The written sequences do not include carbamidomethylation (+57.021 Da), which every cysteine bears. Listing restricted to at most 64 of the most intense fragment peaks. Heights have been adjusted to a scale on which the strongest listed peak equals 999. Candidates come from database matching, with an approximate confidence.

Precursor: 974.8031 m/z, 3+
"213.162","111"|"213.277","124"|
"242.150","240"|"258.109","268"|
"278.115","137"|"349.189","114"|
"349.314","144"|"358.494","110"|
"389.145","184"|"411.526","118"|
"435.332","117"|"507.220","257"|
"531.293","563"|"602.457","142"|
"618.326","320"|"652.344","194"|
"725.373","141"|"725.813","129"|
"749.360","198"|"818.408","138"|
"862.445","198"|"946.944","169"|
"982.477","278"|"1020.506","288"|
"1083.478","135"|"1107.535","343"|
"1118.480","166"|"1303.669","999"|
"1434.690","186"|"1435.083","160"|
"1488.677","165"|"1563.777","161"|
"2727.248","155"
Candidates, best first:
1) YNQTPTDGIQIQEMPVSSAIMSPWTK: strong
Modified residues: none
Elemental formula: C128H200N32O42S2
Theoretical neutral mass: 2921.3939 Da
Mass error: -2.2 ppm
Cleavages seen: 11 of 25
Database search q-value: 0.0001
Observed mass: 2921.387 Da
Assignments: internal IQ 242.150, internal QE 258.109, b2 278.115, b3-NH3 389.145, b4 507.220, y4 531.293, y5 618.326, y12++ 652.344, y6 749.360, y7 862.445, y9 1020.506, y10 1107.535, y12 1303.669, y13 1434.690, b13 1488.677, y14 1563.777

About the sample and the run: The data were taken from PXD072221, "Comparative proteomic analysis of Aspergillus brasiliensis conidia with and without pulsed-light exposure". In terms of species, the sample is from Aspergillus brasiliensis CBS 101740. Sample details: strain: CBS 101740; material: conidia; treatment: untreated control; dose: 0 J/cm2. The proteins underwent trypsin digestion. What were the spectra measured on? Q Exactive HF.